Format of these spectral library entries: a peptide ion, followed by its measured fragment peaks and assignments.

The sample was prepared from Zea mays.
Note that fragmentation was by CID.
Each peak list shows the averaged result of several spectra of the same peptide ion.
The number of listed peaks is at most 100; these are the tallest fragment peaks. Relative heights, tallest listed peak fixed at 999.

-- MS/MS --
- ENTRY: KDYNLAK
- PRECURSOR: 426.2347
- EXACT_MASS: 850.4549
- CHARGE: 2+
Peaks
200.14   22 (y2-H2O), 218.15   92 (y2), 226.11   18 (b2-H2O), 227.10   29 (b2-NH3), 228.13   20 (internal-NL)
233.09   18, 244.13   30 (b2), 251.10   140 (internal-DY-CO), 278.11   102 (internal-YN), 279.09   121 (internal-DY)
299.16   38 (internal-NLA), 315.16   32, 331.23   121 (y3), 346.17   29, 357.21   36
365.14   34, 365.21   18, 372.15   16, 374.16   19, 375.12   46
383.22   18, 389.18   39 (b3-H2O), 390.16   80 (b3-NH3), 391.19   109 (internal-YNL), 393.13   447 (internal-DYN)
395.13   16, 403.12   30, 407.18   85 (b3), 409.20   26, 414.19   20
417.17   33, 417.21   22, 417.71   190 (precursor-NH3²⁺), 419.15   24, 419.19   28
421.13   23, 428.24   52 (y4-NH3), 432.21   16, 443.19   19, 445.27   143 (y4)
454.22   26, 458.20   39, 459.18   62, 460.21   34, 461.19   36
462.22   32 (internal-YNLA), 466.23   25, 471.25   18, 476.21   144, 478.22   98
486.19   35, 487.18   48, 488.20   28, 489.19   31, 490.22   19
493.23   20 (a4), 503.22   21 (b4-H2O), 504.20   620 (b4-NH3), 506.22   225 (internal-DYNL), 521.23   229 (b4)
524.24   33, 530.22   19, 530.25   18, 532.20   19, 532.23   38
541.26   26, 547.24   21, 549.26   28, 560.22   43, 572.26   36
573.29   24, 575.23   21, 577.25   84, 589.29   135, 592.26   36
593.24   22, 593.25   33, 595.27   25, 599.27   23, 600.26   40
601.28   21, 606.31   217 (a5), 608.33   362 (y5), 616.30   29 (b5-H2O), 617.28   290 (b5-NH3)
634.31   242 (b5), 643.30   23, 644.33   18, 654.34   52, 660.32   73
670.31   21, 677.35   86 (a6), 687.34   23 (b6-H2O), 688.32   109 (b6-NH3), 705.35   143 (b6)
706.33   126 (y6-NH3), 723.36   999 (y6), 733.34   56, 737.40   19, 741.38   86
Estimated probability: 0.99